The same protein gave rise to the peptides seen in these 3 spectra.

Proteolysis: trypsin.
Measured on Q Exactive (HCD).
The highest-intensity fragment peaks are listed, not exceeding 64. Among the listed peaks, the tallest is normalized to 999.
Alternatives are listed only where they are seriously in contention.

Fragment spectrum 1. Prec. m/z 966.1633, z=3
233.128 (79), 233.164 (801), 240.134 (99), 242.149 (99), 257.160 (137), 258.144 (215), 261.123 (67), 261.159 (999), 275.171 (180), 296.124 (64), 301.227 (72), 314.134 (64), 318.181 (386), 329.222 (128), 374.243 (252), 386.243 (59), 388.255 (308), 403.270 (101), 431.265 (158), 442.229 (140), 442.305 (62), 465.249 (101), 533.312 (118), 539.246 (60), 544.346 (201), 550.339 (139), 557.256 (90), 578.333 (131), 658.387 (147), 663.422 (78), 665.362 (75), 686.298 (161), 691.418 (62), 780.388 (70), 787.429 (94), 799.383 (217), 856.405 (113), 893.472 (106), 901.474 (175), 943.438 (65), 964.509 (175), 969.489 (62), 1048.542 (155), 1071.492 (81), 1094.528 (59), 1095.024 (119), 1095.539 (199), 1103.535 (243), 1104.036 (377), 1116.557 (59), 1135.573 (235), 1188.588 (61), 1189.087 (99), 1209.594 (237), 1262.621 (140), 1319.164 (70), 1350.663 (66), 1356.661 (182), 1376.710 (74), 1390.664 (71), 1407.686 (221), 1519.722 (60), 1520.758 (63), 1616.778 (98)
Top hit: FLLFGLPSEKDEIGSQSFNENGVIQK (confidence 99%)
Fragment matches: 275.171 (y2), 388.255 (y3), 544.346 (y5), 658.387 (y6), 787.429 (y7), 901.474 (y8), 1048.542 (y9), 1135.573 (y10), 1350.663 (y12), 1407.686 (y13), 1520.758 (y14), 1103.535 (y20(2+)), 1188.588 (y22(2+)), 261.159 (b2), 374.243 (b3), 578.333 (b5), 691.418 (b6), 1376.710 (b12), 257.160 (y2-H2O), 258.144 (y2-NH3), 1390.664 (y13-NH3), 1094.528 (y20-H2O(2+)), 1095.024 (y20-NH3(2+)), 233.164 (a2), 550.339 (a5), 663.422 (a6), 242.149 (int(IQ)), 296.124 (int(PSE-H2O)), 314.134 (int(PSE)), 318.181 (int(LFG)), 431.265 (int(LLFG)), 442.229 (int(PSEK)), 557.256 (int(PSEKD)), 686.298 (int(PSEKDE)), 1104.036 (y20(2+) M+1), 1189.087 (y22(2+) M+1)

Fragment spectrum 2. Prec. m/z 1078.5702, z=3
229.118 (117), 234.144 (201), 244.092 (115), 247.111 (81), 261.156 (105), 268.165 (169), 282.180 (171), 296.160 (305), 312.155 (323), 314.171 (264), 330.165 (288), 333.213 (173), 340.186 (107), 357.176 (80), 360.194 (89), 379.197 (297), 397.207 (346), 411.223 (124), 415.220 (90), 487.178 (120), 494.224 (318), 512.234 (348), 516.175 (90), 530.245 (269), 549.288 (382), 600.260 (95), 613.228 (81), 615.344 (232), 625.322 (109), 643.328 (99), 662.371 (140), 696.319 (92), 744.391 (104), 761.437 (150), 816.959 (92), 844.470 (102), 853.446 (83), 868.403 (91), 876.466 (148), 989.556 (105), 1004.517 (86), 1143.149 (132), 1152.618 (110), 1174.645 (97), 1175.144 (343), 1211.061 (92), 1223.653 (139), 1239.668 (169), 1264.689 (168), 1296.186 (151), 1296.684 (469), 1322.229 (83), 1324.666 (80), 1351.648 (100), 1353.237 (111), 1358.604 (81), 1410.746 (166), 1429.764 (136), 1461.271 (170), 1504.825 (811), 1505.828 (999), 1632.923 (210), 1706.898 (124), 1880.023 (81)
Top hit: EALTDINEGADILM[Oxidation]VKPALAYLDVISEVSK (confidence 99%)
Fragment matches: 234.144 (y2), 333.213 (y3), 549.288 (y5), 662.371 (y6), 761.437 (y7), 876.466 (y8), 989.556 (y9), 1152.618 (y10), 1223.653 (y11), 1504.825 (y14), 1632.923 (y15), 816.959 (y15(2+)), 1174.645 (y22(2+)), 1296.186 (y24(2+)), 314.171 (b3), 415.220 (b4), 530.245 (b5), 643.328 (b6), 296.160 (b3-H2O), 397.207 (b4-H2O), 512.234 (b5-H2O), 625.322 (b6-H2O), 868.403 (b8-H2O), 229.118 (int(DI)), 244.092 (int(NE)), 247.111 (int(M[Oxidation]V)), 282.180 (int(PAL)), 312.155 (int(LTD-H2O)), 330.165 (int(LTD)), 357.176 (int(INE)), 360.194 (int(LM[Oxidation]V)), 1505.828 (y14 M+1)

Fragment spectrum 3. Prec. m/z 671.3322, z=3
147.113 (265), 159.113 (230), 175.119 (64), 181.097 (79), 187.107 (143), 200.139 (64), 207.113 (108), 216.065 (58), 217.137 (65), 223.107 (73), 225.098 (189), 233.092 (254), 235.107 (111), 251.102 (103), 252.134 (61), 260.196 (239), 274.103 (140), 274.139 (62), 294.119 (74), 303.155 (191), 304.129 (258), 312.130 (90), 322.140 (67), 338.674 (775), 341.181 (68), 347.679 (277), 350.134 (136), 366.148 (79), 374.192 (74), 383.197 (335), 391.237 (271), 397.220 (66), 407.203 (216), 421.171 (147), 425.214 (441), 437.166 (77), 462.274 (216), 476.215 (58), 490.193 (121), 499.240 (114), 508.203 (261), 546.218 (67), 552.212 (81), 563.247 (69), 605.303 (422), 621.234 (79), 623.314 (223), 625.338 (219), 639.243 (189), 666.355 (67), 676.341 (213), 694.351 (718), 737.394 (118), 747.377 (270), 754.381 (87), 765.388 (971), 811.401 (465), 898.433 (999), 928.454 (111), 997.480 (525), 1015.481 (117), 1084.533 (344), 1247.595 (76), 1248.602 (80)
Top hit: HSSLPTAAYSVSGEYAMIK (confidence 99%)
Fragment matches: 147.113 (y1), 260.196 (y2), 391.237 (y3), 462.274 (y4), 625.338 (y5), 754.381 (y6), 811.401 (y7), 898.433 (y8), 1084.533 (y10), 1247.595 (y11), 225.098 (b2), 312.130 (b3), 425.214 (b4), 623.314 (b6), 694.351 (b7), 347.679 (b7(2+)), 765.388 (b8), 383.197 (b8(2+)), 928.454 (b9), 1015.481 (b10), 294.119 (b3-H2O), 407.203 (b4-H2O), 605.303 (b6-H2O), 303.155 (b6-H2O(2+)), 676.341 (b7-H2O), 338.674 (b7-H2O(2+)), 747.377 (b8-H2O), 374.192 (b8-H2O(2+)), 997.480 (b10-H2O), 499.240 (b10-H2O(2+)), 397.220 (a4), 666.355 (a7), 737.394 (a8), 159.113 (int(SV-CO)), 187.107 (int(SV)), 207.113 (int(AY-CO)), 223.107 (int(YS-CO)), 233.092 (int(YS-H2O)), 235.107 (int(AY)), 251.102 (int(YS)), 274.103 (int(SGE)), 274.139 (int(SVS)), 304.129 (int(AYS-H2O)), 322.140 (int(AYS)), 341.181 (int(PTAA)), 350.134 (int(GEY)), 366.148 (int(YAM)), 421.171 (int(GEYA)), 437.166 (int(SGEY)), 1248.602 (y11 M+1)

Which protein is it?
Delta-aminolevulinic acid dehydratase (Cthe_2529, A3DIF2, Acetivibrio thermocellus).

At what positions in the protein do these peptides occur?
FLLFGLPSEKDEIGSQSFNENGVIQK (73-98), EALTDINEGADILMVKPALAYLDVISEVSK (231-260), HSSLPTAAYSVSGEYAMIK (261-279).

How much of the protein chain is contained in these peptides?
Coverage by residue: 75 of 326 (23%).